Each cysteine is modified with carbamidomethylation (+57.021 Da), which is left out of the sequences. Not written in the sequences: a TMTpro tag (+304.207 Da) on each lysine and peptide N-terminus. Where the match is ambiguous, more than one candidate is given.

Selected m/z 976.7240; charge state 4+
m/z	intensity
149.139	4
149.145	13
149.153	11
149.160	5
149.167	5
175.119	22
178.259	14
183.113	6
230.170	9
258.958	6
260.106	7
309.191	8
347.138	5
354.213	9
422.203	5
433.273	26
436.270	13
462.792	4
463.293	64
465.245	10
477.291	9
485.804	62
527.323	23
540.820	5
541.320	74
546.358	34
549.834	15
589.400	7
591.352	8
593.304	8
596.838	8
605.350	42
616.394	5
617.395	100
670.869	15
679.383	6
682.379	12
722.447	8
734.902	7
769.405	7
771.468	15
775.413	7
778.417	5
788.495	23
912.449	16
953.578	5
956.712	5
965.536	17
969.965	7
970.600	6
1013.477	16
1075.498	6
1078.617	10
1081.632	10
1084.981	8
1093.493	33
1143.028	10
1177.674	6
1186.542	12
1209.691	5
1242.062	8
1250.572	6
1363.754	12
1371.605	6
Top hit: QLAPGM[+15.9949]VQQMQSVCSDCNGEGEVINEKDR - moderate; else QLAPGMVQQM[+15.9949]QSVCSDCNGEGEVINEKDR - very low
Protein match: DnaJ homolog subfamily A member 2 (Dnaja2, Q9QYJ0)
Species: Mus musculus
Fragment ions (first sequence): 175.119 y1 | 260.106 internal-QM | 347.138 internal-MQS | 433.273 b1 | 546.358 b2 | 589.400 a3 | 617.395 b3 | 682.379 y9²⁺ | 722.447 y3 | 771.468 b5 | 775.413 y11²⁺ | 912.449 y13²⁺ | 953.578 b7-CH4SO | 965.536 y5 | 969.965 y14²⁺ | 1013.477 y15²⁺ | 1078.617 y6 | 1081.632 b8-CH4SO | 1084.981 y16-NH3²⁺ | 1093.493 y16²⁺ | 1143.028 y17²⁺ | 1186.542 y18²⁺ | 1209.691 b9-CH4SO | 1242.062 y19-NH3²⁺ | 1250.572 y19²⁺ | 1363.754 y9 | 1371.605 y21-NH3²⁺

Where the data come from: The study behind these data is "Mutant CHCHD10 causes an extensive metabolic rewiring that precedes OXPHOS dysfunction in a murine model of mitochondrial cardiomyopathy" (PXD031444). Organism(s): Mus musculus. Conditions of this sample: material: heart. Protein cleavage by trypsin. Measured on Orbitrap Fusion Lumos (HCD).